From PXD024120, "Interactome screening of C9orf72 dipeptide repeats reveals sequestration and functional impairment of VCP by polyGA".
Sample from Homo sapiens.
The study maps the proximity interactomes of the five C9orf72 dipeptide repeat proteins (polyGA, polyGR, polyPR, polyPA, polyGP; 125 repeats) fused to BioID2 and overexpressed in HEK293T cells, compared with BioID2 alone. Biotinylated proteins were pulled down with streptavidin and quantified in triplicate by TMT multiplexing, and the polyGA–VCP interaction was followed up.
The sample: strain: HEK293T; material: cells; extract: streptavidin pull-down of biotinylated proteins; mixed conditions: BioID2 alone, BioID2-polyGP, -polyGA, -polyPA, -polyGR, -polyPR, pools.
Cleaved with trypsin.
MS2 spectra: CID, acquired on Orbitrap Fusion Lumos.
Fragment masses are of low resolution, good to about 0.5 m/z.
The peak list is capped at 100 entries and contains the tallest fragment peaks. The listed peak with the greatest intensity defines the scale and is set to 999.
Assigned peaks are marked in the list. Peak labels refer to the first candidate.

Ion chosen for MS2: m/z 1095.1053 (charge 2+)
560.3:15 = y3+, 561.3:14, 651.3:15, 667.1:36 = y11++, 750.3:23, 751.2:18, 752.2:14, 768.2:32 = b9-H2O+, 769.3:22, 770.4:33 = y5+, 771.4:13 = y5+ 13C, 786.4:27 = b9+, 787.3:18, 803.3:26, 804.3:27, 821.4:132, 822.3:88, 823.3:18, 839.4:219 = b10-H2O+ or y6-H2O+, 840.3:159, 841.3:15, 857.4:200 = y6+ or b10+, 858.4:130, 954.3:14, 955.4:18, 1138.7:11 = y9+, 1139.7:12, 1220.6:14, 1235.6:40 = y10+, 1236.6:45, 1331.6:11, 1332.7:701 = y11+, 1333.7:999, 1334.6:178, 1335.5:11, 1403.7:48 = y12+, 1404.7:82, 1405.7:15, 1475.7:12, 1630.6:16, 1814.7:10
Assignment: SPAVATSTAAPPPPSSPLPSK[+229.1629]
Confidence in the match: 0.90
Mods: a TMT 6/10/11-plex tag on K21
Elemental formula: C95[13C]4H162N23[15N]O31
Theoretical neutral mass: 2188.1942 Da
Matched intensity: 39%
Cleavages seen: 6 of 20
Measured neutral mass: 2188.196 Da
Residues whose order the peaks leave open: S1-A9, P13-S16, P17-L18, P19-K21